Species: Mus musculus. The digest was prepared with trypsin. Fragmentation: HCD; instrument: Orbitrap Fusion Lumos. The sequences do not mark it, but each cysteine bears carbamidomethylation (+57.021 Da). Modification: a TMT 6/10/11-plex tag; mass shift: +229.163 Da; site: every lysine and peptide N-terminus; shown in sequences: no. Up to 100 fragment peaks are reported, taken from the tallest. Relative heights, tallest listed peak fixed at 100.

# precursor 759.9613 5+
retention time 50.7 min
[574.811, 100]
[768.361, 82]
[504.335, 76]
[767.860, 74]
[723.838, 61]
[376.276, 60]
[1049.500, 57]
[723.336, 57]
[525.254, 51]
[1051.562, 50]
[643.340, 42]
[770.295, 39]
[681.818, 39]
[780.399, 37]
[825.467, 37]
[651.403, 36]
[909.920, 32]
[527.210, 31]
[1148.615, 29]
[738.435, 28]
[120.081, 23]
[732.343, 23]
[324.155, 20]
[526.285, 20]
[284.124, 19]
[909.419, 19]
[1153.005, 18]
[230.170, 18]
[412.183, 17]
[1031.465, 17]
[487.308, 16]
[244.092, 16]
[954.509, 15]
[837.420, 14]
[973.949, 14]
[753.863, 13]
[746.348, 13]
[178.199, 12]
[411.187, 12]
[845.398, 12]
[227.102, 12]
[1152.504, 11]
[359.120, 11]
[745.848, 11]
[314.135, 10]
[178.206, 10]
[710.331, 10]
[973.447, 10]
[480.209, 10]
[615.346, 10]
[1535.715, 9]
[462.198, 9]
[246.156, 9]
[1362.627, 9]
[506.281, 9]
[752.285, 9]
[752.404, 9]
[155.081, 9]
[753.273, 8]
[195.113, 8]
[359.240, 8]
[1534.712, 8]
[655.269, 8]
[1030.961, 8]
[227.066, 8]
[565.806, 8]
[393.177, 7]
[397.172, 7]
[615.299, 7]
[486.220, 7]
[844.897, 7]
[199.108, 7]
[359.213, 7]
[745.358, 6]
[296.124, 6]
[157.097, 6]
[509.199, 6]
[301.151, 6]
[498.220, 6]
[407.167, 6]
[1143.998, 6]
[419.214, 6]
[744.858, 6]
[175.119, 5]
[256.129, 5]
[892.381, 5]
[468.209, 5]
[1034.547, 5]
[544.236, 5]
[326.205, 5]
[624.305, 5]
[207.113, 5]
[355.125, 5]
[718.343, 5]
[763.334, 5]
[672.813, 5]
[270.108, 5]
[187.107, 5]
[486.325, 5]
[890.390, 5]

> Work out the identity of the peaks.
376.276 y1 +K; 504.335 y2 +Q; 651.403 y3 +F; 326.205 y3++; 738.435 y4 +S; 825.467 y5 +S; 954.509 y6 +E; 1051.562 y7 +P; 526.285 y7++; 1148.615 y8 +P; 574.811 y8++; 359.213 b1 +E; 506.281 b2 +F; 643.340 b3 +H; 780.399 b4 +H; 837.420 b5 +G; 419.214 b5++; 1049.500 b7 +PD; 525.254 b7++; 624.305 b9++ +PT; 1362.627 b10 +D; 681.818 b10++; 732.343 b11++ +T; 1534.712 b12 +A; 767.860 b12++; 844.897 b14++ +PG; 909.419 b15++ +E; 973.447 b16++ +Q; 1030.961 b17++ +D; 1152.504 b19++ +QD; 486.325 y2-H2O; 487.308 y2-NH3; 565.806 y8-H2O++; 615.299 b9-H2O++; 672.813 b10-H2O++; 723.336 b11-H2O++; 1143.998 b19-NH3++; 615.346 a3; 752.404 a4; 155.081 internal GP; 195.113 internal PP; 199.108 internal PT; 227.102 internal PE; 244.092 internal QD; 270.108 internal GPD; 284.124 internal PGE; 296.124 internal DPT-H2O; 314.135 internal DPT; 324.155 internal PPE; 359.120 internal DQD; 407.167 internal HGPD; 411.187 internal PDPT; 412.183 internal PGEQ; 486.220 internal PTDTA; 498.220 internal PPESS; 527.210 internal PGEQD; 655.269 internal PGEQDQ; 120.081 immonium F; 230.170 cleaved tag; 723.838 b11-H2O++ M+1; 768.361 b12++ M+1; 845.398 b14++ M+1; 909.920 b15++ M+1; 973.949 b16++ M+1; 1031.465 b17++ M+1; 1153.005 b19++ M+1; 1535.715 b12 M+1

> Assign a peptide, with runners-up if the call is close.
EFHHGPDPTDTAPGEQDQDVASSPPESSFQK
Assignment confidence: 99%
Lower-ranked matches: none

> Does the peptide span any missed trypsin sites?
Zero missed sites.

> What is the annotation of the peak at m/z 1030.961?
m/z 1030.961 is labelled b17++, which refers to the first 17 residues (EFHHGPDPTDTAPGEQD), charge 2+.